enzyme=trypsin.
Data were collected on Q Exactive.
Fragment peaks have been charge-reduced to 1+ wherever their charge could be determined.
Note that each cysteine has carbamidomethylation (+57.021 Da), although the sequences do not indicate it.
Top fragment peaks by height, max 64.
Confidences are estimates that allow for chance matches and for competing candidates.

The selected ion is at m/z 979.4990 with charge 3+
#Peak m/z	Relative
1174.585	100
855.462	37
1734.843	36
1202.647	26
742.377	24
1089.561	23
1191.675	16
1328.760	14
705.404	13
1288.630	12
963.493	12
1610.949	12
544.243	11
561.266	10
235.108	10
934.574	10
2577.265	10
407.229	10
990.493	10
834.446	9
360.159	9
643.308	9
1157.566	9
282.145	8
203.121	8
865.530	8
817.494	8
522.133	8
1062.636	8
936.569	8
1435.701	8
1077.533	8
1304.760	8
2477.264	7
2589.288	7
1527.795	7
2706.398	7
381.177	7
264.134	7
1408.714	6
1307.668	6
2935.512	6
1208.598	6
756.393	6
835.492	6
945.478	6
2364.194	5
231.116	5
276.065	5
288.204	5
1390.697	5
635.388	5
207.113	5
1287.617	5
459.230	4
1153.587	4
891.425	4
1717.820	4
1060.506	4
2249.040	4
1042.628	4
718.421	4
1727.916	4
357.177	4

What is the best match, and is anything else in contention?
1) YALPPGEYVVIPTTFNPNEEGNFVLR - 99%

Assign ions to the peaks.
1174.585 = y10, 1734.843 = y15, 1202.647 = b11, 1089.561 = b10, 705.404 = y6, 1288.630 = y11, 963.493 = y8, 544.243 = int PPGEY, 561.266 = int PTTFN, 235.108 = b2, 990.493 = b9, 834.446 = y7, 643.308 = int PPGEYV, 1157.566 = y10-NH3, 1435.701 = y12, 1077.533 = y9, 2589.288 = y23, 381.177 = int PPGE, 945.478 = y8-H2O, 288.204 = y2, 207.113 = a2, 891.425 = b8, 1717.820 = y15-NH3, 1060.506 = y9-NH3